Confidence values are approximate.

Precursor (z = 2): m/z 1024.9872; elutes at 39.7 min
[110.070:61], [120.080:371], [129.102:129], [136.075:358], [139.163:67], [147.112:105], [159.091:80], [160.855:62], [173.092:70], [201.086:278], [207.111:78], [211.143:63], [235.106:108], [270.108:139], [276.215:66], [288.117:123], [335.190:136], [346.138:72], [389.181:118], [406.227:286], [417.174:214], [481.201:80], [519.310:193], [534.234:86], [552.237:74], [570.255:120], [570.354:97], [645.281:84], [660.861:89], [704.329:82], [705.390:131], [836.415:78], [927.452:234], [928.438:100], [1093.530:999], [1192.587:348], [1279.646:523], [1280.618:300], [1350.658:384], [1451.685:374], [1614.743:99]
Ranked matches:
#1 AESFYTASVGAEMWLASTK (prob. 99%)
Modifications: none
Calculated monoisotopic mass: 2047.9561 Da
Matched intensity: 61%
Cleavage: one end was not made by the enzyme
Fragment ions:
[110.070:61] (n/a), [120.080:371] (immonium F), [129.102:129] (y1-H2O), [136.075:358] (immonium Y), [139.163:67] (n/a), [147.112:105] (y1), [159.091:80] (immonium W), [160.855:62] (n/a), [173.092:70] (a2), [201.086:278] (b2), [207.111:78] (internal SF-CO), [211.143:63] (n/a), [235.106:108] (internal SF), [270.108:139] (b3-H2O), [276.215:66] (n/a), [288.117:123] (b3), [335.190:136] (y3), [346.138:72] (n/a), [389.181:118] (n/a), [406.227:286] (y4), [417.174:214] (b4-H2O), [481.201:80] (n/a), [519.310:193] (y5), [534.234:86] (n/a), [552.237:74] (n/a), [570.255:120] (n/a), [570.354:97] (n/a), [645.281:84] (n/a), [660.861:89] (n/a), [704.329:82] (n/a), [705.390:131] (y6), [836.415:78] (n/a), [927.452:234] (n/a), [928.438:100] (n/a), [1093.530:999] (y10), [1192.587:348] (y11), [1279.646:523] (n/a), [1280.618:300] (n/a), [1350.658:384] (y13), [1451.685:374] (n/a), [1614.743:99] (n/a)

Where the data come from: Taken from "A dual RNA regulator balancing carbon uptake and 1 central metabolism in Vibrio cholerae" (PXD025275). The sample under study is from Vibrio cholerae O1 biovar El Tor str. N16961. Sample details: material: cell lysate immunoprecipitate; genotype: wild type with empty vector control; treatment: anti-FLAG pull-down; medium: LB; time: mid-log phase. The proteins underwent trypsin digestion. Precursors were fragmented using HCD; instrument: Q Exactive Plus.